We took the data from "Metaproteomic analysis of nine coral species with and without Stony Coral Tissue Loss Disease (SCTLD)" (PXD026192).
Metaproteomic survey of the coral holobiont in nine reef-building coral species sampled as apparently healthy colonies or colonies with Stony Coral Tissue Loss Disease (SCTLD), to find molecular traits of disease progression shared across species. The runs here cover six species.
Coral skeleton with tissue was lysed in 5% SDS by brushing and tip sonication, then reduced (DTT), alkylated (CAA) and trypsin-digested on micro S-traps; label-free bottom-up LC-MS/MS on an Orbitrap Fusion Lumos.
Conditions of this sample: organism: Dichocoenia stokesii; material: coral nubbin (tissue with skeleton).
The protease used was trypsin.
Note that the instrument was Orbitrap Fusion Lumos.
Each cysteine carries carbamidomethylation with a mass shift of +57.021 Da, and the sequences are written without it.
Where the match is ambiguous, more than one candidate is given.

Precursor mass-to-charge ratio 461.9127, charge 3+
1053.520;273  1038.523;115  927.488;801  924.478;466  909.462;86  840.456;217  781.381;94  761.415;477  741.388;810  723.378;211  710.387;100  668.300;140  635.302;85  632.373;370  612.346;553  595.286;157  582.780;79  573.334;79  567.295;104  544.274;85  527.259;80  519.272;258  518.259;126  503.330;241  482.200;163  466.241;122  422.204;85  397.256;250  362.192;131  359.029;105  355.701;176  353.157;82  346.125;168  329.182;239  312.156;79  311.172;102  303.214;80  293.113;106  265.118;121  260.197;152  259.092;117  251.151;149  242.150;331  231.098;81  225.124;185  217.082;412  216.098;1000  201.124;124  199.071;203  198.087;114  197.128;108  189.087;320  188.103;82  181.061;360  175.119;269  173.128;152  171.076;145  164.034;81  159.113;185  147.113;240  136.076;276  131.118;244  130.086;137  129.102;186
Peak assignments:
- 147.11: y1 +K
- 260.20: y2 +I
- 397.26: y3 +H
- 612.35: y5 +SQ
- 741.39: y6 +E
- 840.46: y7 +V
- 927.49: y8 +S
- 216.10: b2 +SQ
- 329.18: b3 +L
- 544.27: b5 +QS
- 129.10: y1-H2O
- 130.09: y1-NH3
- 723.38: y6-H2O
- 362.19: y6-H2O²⁺
- 1038.52: y9-NH3
- 519.27: y9-H2O²⁺
- 198.09: b2-H2O
- 199.07: b2-NH3
- 311.17: b3-H2O
- 312.16: b3-NH3
- 188.10: a2
- 189.09: ES-CO internal
- 217.08: ES internal
- 242.15: QL internal
- 251.15: HI internal
- 353.16: SQH internal
- 466.24: SQHI internal
- 482.20: ESQH internal
Ranked matches:
1. SQLQSVESQHIK 99%
Matched intensity: 55%
Bonds covered: 9 of 11
Precursor neutral mass: 1382.716 Da
Order not shown by the fragments: S1-Q2, S8-Q9